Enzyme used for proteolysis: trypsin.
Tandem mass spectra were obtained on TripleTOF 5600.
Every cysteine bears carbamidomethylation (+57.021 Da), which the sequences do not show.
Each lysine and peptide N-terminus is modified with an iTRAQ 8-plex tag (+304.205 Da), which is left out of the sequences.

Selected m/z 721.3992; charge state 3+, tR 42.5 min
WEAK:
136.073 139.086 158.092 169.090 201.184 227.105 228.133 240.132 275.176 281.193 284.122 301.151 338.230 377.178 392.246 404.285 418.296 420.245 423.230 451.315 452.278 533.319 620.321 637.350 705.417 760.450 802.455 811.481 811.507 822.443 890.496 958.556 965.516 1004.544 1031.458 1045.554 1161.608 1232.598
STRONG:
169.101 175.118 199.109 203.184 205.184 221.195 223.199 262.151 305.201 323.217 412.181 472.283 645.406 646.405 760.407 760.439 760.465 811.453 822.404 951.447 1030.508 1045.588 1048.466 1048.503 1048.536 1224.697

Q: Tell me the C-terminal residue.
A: That is arginine (R).

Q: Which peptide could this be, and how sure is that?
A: SLAEANNLSFPLEPLSR
Certainty: 99%
Also possible: none found

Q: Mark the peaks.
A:
y_1-17 158.092
y_1 175.118
y_4-17(2+) 228.133
y_2 262.151
b_1 392.246
y_4 472.283
b_4 705.417
y_7 811.481
b_6 890.496
b_7 1004.544
y_9 1045.554